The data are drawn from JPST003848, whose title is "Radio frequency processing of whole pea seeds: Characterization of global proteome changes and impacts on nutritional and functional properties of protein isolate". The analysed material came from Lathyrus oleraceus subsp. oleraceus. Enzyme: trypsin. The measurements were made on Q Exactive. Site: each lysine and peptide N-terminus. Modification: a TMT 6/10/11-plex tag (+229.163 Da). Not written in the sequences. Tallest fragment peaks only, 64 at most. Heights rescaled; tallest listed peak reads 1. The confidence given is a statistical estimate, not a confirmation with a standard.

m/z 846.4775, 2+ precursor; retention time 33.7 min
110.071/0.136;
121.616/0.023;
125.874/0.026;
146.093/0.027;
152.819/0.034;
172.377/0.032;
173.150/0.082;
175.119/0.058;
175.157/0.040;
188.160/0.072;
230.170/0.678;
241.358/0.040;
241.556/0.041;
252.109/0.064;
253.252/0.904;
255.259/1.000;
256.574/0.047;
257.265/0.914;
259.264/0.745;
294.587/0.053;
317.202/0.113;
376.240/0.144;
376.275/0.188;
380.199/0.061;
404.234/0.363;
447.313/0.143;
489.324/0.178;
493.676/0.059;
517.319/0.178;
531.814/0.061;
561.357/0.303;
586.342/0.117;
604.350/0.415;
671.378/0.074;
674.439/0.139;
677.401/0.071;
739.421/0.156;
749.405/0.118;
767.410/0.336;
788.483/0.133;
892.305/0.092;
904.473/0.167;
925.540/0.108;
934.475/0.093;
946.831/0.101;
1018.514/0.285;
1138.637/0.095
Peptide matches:
1) SSISYHNINAK (confidence 99%)
Mods: only the fixed ones; Calculated monoisotopic mass: 1690.9408 Da; Precursor mass error: -0.2 ppm; Backbone bonds with an ion: 10 of 10; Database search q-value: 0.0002; Protein: p54 protein (p54, O49927); Protein positions: 377-387
Assigned peaks:
cleaved tag	230.170
b4	604.350
b2	404.234
b5	767.410
y3	561.357
b7	1018.514
y1	376.275
b3	517.319
a3	489.324
b6	904.473
a5	739.421
a2	376.240
y2	447.313
y4	674.439
immonium H	110.071
y5	788.483
b5-H2O	749.405
b4-H2O	586.342
b1	317.202
y6	925.540